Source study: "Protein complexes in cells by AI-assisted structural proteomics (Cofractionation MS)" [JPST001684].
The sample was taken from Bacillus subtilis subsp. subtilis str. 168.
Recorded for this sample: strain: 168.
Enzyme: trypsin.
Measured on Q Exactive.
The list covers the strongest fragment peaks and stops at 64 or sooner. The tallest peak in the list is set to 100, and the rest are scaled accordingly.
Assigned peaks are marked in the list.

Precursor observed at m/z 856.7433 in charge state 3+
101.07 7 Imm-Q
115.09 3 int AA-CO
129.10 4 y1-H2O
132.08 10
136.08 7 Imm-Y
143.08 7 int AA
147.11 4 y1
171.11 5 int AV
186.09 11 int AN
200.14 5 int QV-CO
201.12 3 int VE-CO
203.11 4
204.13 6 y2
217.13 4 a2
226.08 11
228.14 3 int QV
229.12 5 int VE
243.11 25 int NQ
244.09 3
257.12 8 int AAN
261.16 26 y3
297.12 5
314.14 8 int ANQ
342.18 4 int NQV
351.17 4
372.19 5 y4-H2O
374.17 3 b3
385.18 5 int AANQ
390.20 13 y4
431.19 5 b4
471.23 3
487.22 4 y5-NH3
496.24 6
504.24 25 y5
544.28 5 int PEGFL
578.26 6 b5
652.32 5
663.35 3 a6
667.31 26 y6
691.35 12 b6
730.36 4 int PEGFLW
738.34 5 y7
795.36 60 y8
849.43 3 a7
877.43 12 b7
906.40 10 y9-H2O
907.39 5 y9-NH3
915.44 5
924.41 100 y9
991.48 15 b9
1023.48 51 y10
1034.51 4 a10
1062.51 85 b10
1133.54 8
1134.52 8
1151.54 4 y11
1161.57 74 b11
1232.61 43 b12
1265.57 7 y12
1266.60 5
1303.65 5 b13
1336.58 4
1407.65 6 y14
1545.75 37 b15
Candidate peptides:
- FPEGFLWGGAVAANQVEGAYNEGGK 99%
Modifications: none
Elemental formula: C117H166N30O36
Theoretical neutral mass: 2567.2081 Da
Precursor error: -0.0 ppm
Explained intensity: 91%
Backbone bonds with an ion: 21 of 24
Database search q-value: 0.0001
Neutral mass: 2567.208 Da